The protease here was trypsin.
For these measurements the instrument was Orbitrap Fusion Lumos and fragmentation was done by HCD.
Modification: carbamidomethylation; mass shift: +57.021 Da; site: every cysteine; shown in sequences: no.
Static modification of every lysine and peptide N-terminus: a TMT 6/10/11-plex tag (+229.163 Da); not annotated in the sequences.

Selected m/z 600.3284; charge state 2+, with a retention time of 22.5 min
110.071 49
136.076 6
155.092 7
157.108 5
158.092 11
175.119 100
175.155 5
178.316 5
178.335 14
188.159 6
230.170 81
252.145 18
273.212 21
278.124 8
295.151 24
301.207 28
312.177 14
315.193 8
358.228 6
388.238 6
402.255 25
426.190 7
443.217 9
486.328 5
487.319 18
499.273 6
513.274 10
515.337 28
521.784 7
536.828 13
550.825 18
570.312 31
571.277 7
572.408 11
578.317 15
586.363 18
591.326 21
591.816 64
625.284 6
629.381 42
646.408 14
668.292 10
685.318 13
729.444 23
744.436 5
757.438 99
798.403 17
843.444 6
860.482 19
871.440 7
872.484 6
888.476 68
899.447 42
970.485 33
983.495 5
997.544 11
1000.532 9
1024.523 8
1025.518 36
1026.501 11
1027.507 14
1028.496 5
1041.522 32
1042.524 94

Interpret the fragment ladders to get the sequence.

Since the precursor at m/z 600.3284 has charge 2+, its neutral mass is 1198.642 Da.

Reading the y ions from the C-terminus, with water plus a proton (19.018) as the start:
y1 175.119: +156.101 = R
y2 312.177: +137.058 = H
y3 443.217: +131.040 = M
y4 571.277: +128.060 = Q
y5 685.318: +114.041 = N
y6 798.403: +113.085 = L/I
y7 899.447: +101.044 = T
From the final y ion to the whole peptide (MH+): 300.20 = A with the terminal +229.16

For the b series, read from the N-terminus and start from a proton (1.007):
b1 301.207: +300.200 = A with the terminal +229.16
b2 402.255: +101.048 = T
b3 515.337: +113.082 = L/I
b4 629.381: +114.044 = N
b5 757.438: +128.057 = Q
b6 888.476: +131.038 = M
The last b ion falls 293.16 short of MH+ minus water, which corresponds to possibly H + R

The sequence assigned to this spectrum is ATLNQMHR, and its computed mass is 1198.644 Da. Telling L from I takes more than these masses.

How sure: secure
Annotation: 175.119 (y1) | 757.438 (b5) | 230.170 (tag ion) | 888.476 (b6) | 591.816 (p-NH3++) | 110.071 (imm. H) | 899.447 (y7) | 629.381 (b4) | 515.337 (b3) | 301.207 (b1) | 402.255 (b2) | 295.151 (y2-NH3) | 729.444 (a5) | 273.212 (a1) | 591.326 (p-H2O++) | 860.482 (a6) | 798.403 (y6) | 312.177 (y2) | 685.318 (y5) | 158.092 (y1-NH3) | 668.292 (y5-NH3) | 513.274 (b7++) | 443.217 (y3) | 571.277 (y4) | 426.190 (y3-NH3) | 157.108 (y1-H2O)